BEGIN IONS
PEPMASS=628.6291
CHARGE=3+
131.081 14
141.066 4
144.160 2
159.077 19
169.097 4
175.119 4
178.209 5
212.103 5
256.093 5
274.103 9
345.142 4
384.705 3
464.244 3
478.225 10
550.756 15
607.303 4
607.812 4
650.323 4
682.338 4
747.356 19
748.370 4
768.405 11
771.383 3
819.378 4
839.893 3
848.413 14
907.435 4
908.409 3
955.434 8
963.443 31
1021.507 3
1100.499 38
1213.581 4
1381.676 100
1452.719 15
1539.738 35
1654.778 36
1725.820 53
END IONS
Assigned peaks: y1 +R = 175.119, y6 = 650.323, y7 +P = 747.356, y8 +T = 848.413, y9 +D = 963.443, y10 +H = 1100.499, y10(2+) = 550.756, y11 +L = 1213.581, y11(2+) = 607.303, y13 +PA = 1381.676, y14 +A = 1452.719, y15 +S = 1539.738, y16 +D = 1654.778, y17 +A = 1725.820, b2 +AS = 159.077, b4 +AD = 345.142, y13-H2O(2+) = 682.338, y16-NH3(2+) = 819.378, b2-H2O = 141.066, b3-H2O = 212.103, a2 = 131.081, int. AP = 169.097, int. SAD-H2O = 256.093, int. SAD = 274.103
Rank 1: ASADSAPALHDTPASSTER, probability 99%
Modified residues: none
Chemical formula: C76H122N24O32
Bond coverage: 12 of 18
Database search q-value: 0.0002
Protein: Kinesin-like protein KIF13A isoform X1 (LOC113501815, A0A7E5WDX4)
Protein positions: 1826-1844
Protein's organism: Trichoplusia ni
Precursor neutral mass: 1882.865 Da
Order not shown by the fragments: A1-S2, P7-A8, A14-E18

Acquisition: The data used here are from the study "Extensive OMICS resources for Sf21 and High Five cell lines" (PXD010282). The study covers Spodoptera frugiperda and Trichoplusia ni. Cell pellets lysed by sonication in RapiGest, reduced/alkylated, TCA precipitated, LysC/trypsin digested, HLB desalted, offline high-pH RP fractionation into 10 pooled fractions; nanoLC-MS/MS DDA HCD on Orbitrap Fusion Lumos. Conditions of this sample: strain: High Five; material: cells; extract: tryptic peptides, high pH reversed-phase prefractionated; method: MaxQuant Andromeda peak list, HCD FTMS. Digestion of the proteins employed trypsin. Fragment peaks have been charge-reduced to 1+ wherever their charge could be determined.